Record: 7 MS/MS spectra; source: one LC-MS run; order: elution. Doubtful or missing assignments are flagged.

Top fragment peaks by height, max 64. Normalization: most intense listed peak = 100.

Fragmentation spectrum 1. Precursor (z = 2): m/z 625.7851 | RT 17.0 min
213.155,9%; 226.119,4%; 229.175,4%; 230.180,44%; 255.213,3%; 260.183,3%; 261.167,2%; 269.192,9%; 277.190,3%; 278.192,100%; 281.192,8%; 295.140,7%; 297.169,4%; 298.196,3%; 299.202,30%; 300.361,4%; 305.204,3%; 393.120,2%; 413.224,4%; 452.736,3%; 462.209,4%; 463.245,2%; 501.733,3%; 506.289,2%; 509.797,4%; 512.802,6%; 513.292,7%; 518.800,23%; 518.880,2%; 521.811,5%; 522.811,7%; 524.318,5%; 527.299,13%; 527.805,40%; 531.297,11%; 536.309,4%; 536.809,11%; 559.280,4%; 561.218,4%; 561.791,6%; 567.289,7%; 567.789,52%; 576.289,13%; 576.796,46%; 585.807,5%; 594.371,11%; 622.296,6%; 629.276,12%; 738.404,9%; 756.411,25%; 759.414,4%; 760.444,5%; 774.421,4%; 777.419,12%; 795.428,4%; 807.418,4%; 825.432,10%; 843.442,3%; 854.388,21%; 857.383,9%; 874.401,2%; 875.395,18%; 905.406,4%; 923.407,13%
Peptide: K[Label:2H(4)]PS[Phospho]PQPSS[Phospho]PR[Label:13C(6)]
How sure: 55%
Not ruled out: anything else - 45%
Neutral mass: 1249.556 Da
Ion assignments:
y2: 278.192
p-H3PO4^2: 576.796
b2: 230.180
b3-H3PO4: 299.202
y7-H3PO4: 756.411
y7: 854.388
b8-H3PO4: 875.395
y8-H3PO4: 923.407
y5: 629.276
y5-H3PO4: 531.297
b2-NH3: 213.155
b5: 622.296
b5-H3PO4: 524.318
y8-H3PO4^2: 462.209
internal-PQ: 226.119
y2-H2O: 260.183
y2-NH3: 261.167
internal-S[Phospho]PQ: 393.120

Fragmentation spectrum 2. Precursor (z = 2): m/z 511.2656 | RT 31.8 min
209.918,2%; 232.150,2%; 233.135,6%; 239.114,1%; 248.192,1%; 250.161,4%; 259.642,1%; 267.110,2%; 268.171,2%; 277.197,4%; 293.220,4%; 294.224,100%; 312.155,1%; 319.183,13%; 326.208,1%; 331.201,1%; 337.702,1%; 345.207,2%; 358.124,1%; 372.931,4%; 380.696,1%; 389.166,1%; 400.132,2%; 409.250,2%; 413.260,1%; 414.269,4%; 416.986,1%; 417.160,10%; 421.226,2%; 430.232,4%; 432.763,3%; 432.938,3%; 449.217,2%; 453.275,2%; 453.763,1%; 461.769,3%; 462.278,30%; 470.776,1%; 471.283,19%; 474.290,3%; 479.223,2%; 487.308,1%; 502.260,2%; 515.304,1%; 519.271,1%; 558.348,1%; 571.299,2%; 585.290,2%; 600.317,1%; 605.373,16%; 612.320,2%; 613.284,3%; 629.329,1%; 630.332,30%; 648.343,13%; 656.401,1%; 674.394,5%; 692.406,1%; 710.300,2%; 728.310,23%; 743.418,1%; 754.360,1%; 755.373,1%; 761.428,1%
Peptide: SR[Label:13C(6)]S[Phospho]PVDLR[Label:13C(6)]
How sure: 99%
Not ruled out: none in contention
PTMs: a heavy SILAC label on R2, phosphorylation on S3 and a heavy SILAC label on R8
Mass error: +1.0 ppm
Explained intensity: 72%
Protein: Serine/threonine-protein kinase PRP4 homolog (PRP4K, Q13523)
Neutral mass: 1020.517 Da
Ion assignments:
y2: 294.224
p-H3PO4^2: 462.278
b6-H3PO4: 630.332
b6: 728.310
y5: 605.373
b3-H3PO4: 319.183
b3: 417.160
b2-NH3: 233.135
y6-H3PO4: 674.394
b2: 250.161
y2-NH3: 277.197
b5: 613.284
p-H2O^2: 502.260
a5: 585.290
b6-H2O: 710.300
b2-H2O: 232.150
y3: 409.250
b3-NH3: 400.132
y6-H2O: 754.360
internal-PVD: 312.155
b7-H3PO4: 743.418
a3: 389.166
y6-H3PO4^2: 337.702
b5-H3PO4: 515.304

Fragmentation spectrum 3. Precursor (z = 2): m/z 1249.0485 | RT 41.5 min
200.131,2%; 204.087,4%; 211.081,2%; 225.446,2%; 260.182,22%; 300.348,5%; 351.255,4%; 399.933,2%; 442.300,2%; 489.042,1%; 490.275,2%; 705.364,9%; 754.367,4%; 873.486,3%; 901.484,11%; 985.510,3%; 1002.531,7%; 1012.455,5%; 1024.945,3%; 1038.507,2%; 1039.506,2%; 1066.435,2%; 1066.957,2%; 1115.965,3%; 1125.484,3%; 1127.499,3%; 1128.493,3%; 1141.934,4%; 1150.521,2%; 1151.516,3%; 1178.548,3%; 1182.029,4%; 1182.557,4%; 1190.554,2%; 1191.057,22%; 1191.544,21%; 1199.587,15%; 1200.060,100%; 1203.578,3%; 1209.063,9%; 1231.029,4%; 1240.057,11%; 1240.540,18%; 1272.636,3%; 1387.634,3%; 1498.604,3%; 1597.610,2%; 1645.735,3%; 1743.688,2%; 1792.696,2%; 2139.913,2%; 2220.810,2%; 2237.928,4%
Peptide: R[Label:13C(6)]PTETNPVTS[Phospho]NSDEEC[Carbamidomethyl]NETVK[Label:2H(4)]
How sure: 65%
Not ruled out: R[Label:13C(6)]PTETNPVTSNS[Phospho]DEEC[Carbamidomethyl]NETVK[Label:2H(4)] - 25%
The site of the modification is ambiguous.
Protein: Transcriptional regulator ATRX (ATRX, P46100)
Neutral mass: 2496.082 Da
Ion assignments (best match):
p-H3PO4^2: 1200.060
b2: 260.182
p-NH3^2: 1240.540
b8: 901.484
p-H2O^2: 1240.057
b6: 705.364
b9: 1002.531
y8: 1012.455
y3: 351.255
y19: 2237.928
y6: 754.367
y9+i: 1128.493
y9: 1127.499
y13-H3PO4: 1498.604
b13-H3PO4: 1387.634
b10-H2O: 1151.516
b15-H3PO4: 1645.735
b9-NH3: 985.510
a8: 873.486
b12-H3PO4: 1272.636
b18-H3PO4^2: 1024.945
y15: 1792.696
b15: 1743.688
b4: 490.275
y19-H3PO4: 2139.913

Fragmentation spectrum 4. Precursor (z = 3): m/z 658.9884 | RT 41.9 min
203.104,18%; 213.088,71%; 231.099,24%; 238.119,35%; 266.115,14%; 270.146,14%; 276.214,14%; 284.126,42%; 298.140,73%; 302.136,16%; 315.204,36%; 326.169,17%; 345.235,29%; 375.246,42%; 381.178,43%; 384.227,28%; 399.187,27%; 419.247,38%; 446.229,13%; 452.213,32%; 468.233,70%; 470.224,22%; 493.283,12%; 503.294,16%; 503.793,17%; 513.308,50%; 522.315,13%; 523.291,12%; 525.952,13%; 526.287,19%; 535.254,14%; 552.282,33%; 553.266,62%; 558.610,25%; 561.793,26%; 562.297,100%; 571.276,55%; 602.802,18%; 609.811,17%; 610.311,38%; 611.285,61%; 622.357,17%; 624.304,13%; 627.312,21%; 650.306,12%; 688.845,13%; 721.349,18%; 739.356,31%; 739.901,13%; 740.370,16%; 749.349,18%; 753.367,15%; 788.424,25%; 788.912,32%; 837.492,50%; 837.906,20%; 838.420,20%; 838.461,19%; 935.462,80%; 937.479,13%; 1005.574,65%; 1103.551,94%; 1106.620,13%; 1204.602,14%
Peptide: ETAPAETATPAPVEKS[Phospho]PAK
How sure: 99%
Not ruled out: none in contention
PTMs: phosphorylation on S16
Mass error: +4.4 ppm
Explained intensity: 59%
Protein: Histone H1.5 (H1-5, P16401)
Neutral mass: 1973.943 Da
Ion assignments:
y10: 1103.551
y8: 935.462
internal-PAE: 298.140
b2-H2O: 213.088
y8^2: 468.233
y10-H3PO4: 1005.574
internal-PAETAT: 571.276
y8-H3PO4: 837.492
b4-H2O: 381.178
b3-H2O: 284.126
y8-H3PO4^2: 419.247
y3: 315.204
y10^2: 552.282
b5-H2O: 452.213
y4-H3PO4: 384.227
b4: 399.187
y16^3: 558.610
y16-H3PO4^2: 788.424
b2: 231.099
b5: 470.224
y7: 838.420
y11^2: 602.802
a2: 203.104
internal-PAPVEK: 622.357
internal-PVE: 326.169
y10-H3PO4^2+i: 503.793
b3: 302.136
y10-H3PO4^2: 503.294
y14^2: 753.367
y11: 1204.602
internal-TAP: 270.146
y11-H3PO4: 1106.620
y15-H3PO4^2: 739.901
y13^2: 688.845

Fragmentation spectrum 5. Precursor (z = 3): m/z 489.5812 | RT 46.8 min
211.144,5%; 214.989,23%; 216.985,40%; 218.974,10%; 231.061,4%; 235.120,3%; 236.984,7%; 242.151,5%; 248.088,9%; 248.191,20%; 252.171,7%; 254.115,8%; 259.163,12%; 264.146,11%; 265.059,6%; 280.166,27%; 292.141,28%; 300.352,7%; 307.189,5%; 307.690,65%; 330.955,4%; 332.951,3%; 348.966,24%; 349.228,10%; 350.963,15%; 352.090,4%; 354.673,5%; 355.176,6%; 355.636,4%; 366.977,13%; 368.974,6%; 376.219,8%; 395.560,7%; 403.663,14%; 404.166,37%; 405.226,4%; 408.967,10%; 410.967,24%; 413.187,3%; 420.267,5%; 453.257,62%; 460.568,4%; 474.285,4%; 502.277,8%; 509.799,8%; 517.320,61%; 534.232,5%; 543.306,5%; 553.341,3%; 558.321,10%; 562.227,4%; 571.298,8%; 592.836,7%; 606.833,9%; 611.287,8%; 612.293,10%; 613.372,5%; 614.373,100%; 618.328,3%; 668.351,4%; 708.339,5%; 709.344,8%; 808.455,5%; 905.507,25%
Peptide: SPS[Phospho]PLPGHPPAPAR[Label:13C(6)]
How sure: 70%
Not ruled out: S[Phospho]PSPLPGHPPAPAR[Label:13C(6)] - 30%
The site of the modification is ambiguous.
Protein: Microtubule-associated serine/threonine-protein kinase 3 (MAST3, O60307)
Neutral mass: 1465.722 Da
Ion assignments (best match):
y6: 614.373
y6^2: 307.690
y9^2: 453.257
y5: 517.320
internal-PGH: 292.141
y9: 905.507
y5^2: 259.163
y3: 349.228
y11^2: 558.321
y7^2: 376.219
b3-H3PO4: 254.115
y10^2: 509.799
internal-PLPGH: 502.277
y12-H3PO4^2: 592.836
internal-PS[Phospho]: 265.059
y4: 420.267
internal-PL: 211.144
y8: 808.455
a5: 534.232
y13^3: 460.568
internal-LPGH: 405.226
b3: 352.090
b5: 562.227
b7-H3PO4: 618.328
internal-HP: 235.120

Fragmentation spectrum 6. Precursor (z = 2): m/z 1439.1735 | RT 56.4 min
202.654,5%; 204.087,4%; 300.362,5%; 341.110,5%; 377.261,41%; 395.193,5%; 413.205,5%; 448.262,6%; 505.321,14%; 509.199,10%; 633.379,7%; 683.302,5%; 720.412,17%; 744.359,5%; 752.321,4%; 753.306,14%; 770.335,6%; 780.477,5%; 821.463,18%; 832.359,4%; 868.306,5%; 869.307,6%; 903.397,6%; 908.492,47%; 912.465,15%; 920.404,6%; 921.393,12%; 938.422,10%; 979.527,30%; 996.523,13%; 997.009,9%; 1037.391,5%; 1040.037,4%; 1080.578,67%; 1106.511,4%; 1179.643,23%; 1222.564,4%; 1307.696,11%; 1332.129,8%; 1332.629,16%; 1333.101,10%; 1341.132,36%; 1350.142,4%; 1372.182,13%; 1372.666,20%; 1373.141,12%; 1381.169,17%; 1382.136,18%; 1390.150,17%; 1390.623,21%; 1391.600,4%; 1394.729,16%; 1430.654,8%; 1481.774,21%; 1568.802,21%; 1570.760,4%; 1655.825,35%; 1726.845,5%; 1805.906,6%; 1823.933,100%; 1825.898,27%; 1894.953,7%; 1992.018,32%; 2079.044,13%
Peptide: QLSTS[Phospho]SDSPAPASSSSQVTASTSQQPVR[Label:13C(6)]
How sure: 55%
Not ruled out: QLSTSS[Phospho]DSPAPASSSSQVTASTSQQPVR[Label:13C(6)] - 30%; QLS[Phospho]TSSDSPAPASSSSQVTASTSQQPVR[Label:13C(6)] - 5%
The site of the modification is ambiguous.
Protein: KAT8 regulatory NSL complex subunit 1 (KANSL1, Q7Z3B3)
Neutral mass: 2876.332 Da
Ion assignments (best match):
y18: 1823.933
y10: 1080.578
y8: 908.492
y3: 377.261
y16: 1655.825
y20: 1992.018
y9: 979.527
y11: 1179.643
y15: 1568.802
y14: 1481.774
y7: 821.463
y6: 720.412
y13: 1394.729
y18^2: 912.465
y4: 505.321
y21: 2079.044
y20^2: 996.523
y12: 1307.696
p-NH3^2: 1430.654
y19: 1894.953
y5: 633.379
b8-NH3: 869.307
y18-H2O: 1805.906
y17: 1726.845
b4-NH3: 413.205
b8-H2O: 868.306
b10-NH3: 1037.391
y21^2: 1040.037

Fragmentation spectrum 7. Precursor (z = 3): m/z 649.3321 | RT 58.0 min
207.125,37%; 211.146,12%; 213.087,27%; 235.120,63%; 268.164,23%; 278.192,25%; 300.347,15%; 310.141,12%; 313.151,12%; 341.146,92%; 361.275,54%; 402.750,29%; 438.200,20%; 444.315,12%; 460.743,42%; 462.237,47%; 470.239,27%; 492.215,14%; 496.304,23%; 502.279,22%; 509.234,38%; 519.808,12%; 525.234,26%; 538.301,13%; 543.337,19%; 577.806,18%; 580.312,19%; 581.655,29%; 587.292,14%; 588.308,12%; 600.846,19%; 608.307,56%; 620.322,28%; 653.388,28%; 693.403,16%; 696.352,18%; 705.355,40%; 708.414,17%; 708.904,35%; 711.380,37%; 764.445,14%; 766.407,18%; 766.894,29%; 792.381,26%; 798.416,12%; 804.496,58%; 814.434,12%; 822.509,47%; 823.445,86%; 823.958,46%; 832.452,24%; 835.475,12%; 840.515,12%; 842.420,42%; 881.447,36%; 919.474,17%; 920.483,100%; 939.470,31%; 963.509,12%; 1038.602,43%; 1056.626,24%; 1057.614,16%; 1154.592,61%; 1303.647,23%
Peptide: SPPDQPAVPHPPPST[Phospho]PIK[Label:2H(4)]
How sure: 55%
Not ruled out: SPPDQPAVPHPPPS[Phospho]TPIK[Label:2H(4)] - 15%; anything else - 30%
The site of the modification is ambiguous.
Neutral mass: 1944.974 Da
Ion assignments (best match):
y8: 920.483
internal-PDQ: 341.146
y10: 1154.592
internal-PDQPAV: 608.307
y3: 361.275
y8-H3PO4: 822.509
y8^2: 460.743
internal-PDQPA: 509.234
y13^2: 711.380
y16^2: 881.447
y14-NH3^2: 766.894
y17^3: 620.322
b5: 525.234
b8: 792.381
y10-H3PO4: 1056.626
y16-H3PO4^2: 832.452
internal-PAV: 268.164
internal-PAVPH: 502.279
internal-PPDQ: 438.200
y14-H2O^2: 766.407
y10^2: 577.806
y4-H3PO4: 444.315
internal-PPD: 310.141

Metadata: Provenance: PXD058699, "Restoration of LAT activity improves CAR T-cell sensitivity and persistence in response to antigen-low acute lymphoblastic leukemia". Organism(s): Homo sapiens. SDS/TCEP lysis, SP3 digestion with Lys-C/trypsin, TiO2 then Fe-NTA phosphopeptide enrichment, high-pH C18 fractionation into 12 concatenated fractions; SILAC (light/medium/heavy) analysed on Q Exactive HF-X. Sample details: strain: Jurkat (CD22BBz CAR clone) co-incubated with NALM6; material: cells; time: 15 min co-incubation; extract: phosphopeptides (TiO2 and Fe-NTA enrichment); fraction: high pH fraction 11. Proteins were subjected to digestion with trypsin. The peptide ions were fragmented by HCD; the mass spectrometer was Q Exactive HF-X.